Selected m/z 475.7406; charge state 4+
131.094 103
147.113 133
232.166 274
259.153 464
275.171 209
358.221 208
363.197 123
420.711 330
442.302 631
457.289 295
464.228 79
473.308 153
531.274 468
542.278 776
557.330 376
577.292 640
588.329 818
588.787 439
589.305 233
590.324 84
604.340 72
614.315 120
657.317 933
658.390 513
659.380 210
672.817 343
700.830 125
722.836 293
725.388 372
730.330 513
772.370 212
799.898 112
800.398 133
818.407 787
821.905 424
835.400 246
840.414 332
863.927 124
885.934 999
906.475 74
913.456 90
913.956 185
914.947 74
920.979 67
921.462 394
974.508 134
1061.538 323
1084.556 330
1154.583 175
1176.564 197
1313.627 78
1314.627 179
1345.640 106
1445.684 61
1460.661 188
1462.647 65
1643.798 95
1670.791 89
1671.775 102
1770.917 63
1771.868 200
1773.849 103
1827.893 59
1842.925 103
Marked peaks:
147.113,y1+ +K
275.171,y2+ +Q
473.308,y4+ +VV
131.094,z1+ +K
259.153,z2+ +Q
358.221,z3+ +V
457.289,z4+ +V
588.329,z5+ +M
725.388,z6+ +H
363.197,z6++
840.414,z7+ +D
420.711,z7++
464.228,z8++ +S
542.278,z9++ +R
672.817,z11++ +TC[+57.0215]
730.330,z12++ +D
835.400,z14++ +LP
232.166,c2+ +LT
442.302,c4+ +LP
557.330,c5+ +D
818.407,c7+ +TC[+57.0215]
974.508,c8+ +R
1061.538,c9+ +S
531.274,c9++
1176.564,c10+ +D
588.787,c10++
1313.627,c11+ +H
657.317,c11++
722.836,c12++ +M
772.370,c13++ +V
821.905,c14++ +V
885.934,c15++ +Q
1084.556,z9+H+
1345.640,z11+H+
1460.661,z12+H+
1670.791,z14+H+
Candidates:
1. LTLPDTC[+57.0215]RSDHMVVQK [very high]
Modifications: carbamidomethylation on C7; Formula: C79H134N24O26S2; Precursor error: -0.5 ppm; Intensity explained: 74%; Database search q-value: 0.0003; Protein match: AP-3 complex subunit beta-2 (Ap3b2, Q9JME5); Protein positions: 999-1014; Residues whose order the peaks leave open: L1-T2, L3-P4, T6-C7

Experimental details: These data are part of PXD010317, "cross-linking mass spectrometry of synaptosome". The sample derives from Mus musculus. Experimental condition: run type: fraction series; strain: C57BL/6; material: hippocampus; extract: synaptosome fraction; treatment: DSSO cross-linking; fraction: SCX fraction 17. The proteins had been digested by trypsin. Fragmentation by ETD; spectra measured on LTQ Orbitrap Elite.